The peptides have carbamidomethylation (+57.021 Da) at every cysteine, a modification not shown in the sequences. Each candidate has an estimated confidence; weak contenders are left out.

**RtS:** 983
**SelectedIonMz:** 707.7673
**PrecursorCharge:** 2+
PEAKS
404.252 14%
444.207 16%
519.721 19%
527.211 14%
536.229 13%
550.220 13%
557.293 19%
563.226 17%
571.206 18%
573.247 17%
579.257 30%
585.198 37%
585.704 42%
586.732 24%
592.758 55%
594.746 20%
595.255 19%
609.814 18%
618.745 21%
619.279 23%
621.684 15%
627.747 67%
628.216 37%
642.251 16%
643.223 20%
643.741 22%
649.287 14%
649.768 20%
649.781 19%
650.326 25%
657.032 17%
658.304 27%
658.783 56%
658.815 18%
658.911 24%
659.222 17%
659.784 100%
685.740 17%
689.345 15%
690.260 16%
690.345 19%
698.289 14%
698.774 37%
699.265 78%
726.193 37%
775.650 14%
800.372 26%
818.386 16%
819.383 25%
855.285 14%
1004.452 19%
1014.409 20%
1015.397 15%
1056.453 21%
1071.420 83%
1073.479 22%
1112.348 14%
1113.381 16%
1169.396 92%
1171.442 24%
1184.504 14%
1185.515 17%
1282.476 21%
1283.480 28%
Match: GADS[Phospho]GEEKEEGIN (prob. 99%)
PTMs: phosphorylation on S4
Elemental formula: C52H84N15O29P
Share of listed intensity explained: 49%
Backbone bonds with an ion: 7 of 12
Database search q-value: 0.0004
Source protein: Protein PBDC1 (PBDC1, Q9BVG4)
Neutral mass: 1413.520 Da
Residues the ladder does not order: G1-A2, G5-E6, K8-G11
Fragment matches: 444.207 -> int. GEEK; 585.198 -> b11++; 585.704 -> b11++ iso1; 592.758 -> b12-H3PO4++; 594.746 -> y11-H3PO4++; 628.216 -> b7-H3PO4; 643.741 -> y11++; 658.783 -> prec-H3PO4++; 689.345 -> y6; 698.774 -> prec-H2O++; 699.265 -> prec-NH3++; 726.193 -> b7; 800.372 -> y7-H2O; 818.386 -> y7; 1004.452 -> y9; 1014.409 -> b10-H3PO4; 1071.420 -> b11-H3PO4; 1073.479 -> y10-H3PO4; 1169.396 -> b11; 1171.442 -> y10; 1184.504 -> b12-H3PO4; 1185.515 -> b12-H3PO4 iso1; 1282.476 -> b12; 1283.480 -> b12 iso1

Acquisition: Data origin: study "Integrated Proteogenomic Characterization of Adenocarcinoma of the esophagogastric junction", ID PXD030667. This one is from Homo sapiens. Enzymatic digestion was performed using trypsin. MS/MS acquired on autoflex.